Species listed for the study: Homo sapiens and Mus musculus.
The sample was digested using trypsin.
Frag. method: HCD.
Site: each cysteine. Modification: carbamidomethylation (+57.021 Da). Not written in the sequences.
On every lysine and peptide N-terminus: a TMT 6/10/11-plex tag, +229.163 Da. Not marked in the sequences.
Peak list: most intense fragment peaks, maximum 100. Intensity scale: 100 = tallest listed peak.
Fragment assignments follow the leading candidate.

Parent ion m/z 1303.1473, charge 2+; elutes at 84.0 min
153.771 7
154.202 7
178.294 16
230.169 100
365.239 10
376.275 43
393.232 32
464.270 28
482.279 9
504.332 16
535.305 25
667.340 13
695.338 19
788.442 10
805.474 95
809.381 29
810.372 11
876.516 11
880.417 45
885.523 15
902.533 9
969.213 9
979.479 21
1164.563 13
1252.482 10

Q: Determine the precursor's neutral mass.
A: Computed: 2604.280 Da. Method: (m/z − 1.00728) × 2.

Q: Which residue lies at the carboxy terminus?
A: Lysine, K.

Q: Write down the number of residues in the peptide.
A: Peptide length = 20 residues.

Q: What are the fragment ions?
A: y1+ +K (376.275) | y2+ +Q (504.332) | y5+ +PGF (805.474) | y6+ +A (876.516) | b1+ +Y (393.232) | b2+ +A (464.270) | b3+ +A (535.305) | b4+ +C (695.338) | b5+ +N (809.381) | b6+ +A (880.417) | b7+ +V (979.479) | b9+ +GQ (1164.563) | y5-NH3+ (788.442) | a1+ (365.239) | a4+ (667.340) | intact tag (230.169)

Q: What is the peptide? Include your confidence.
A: {"YAACNAVGQMATDFAPGFQK": "99%"}

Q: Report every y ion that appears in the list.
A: y1, y2, y5 and y6.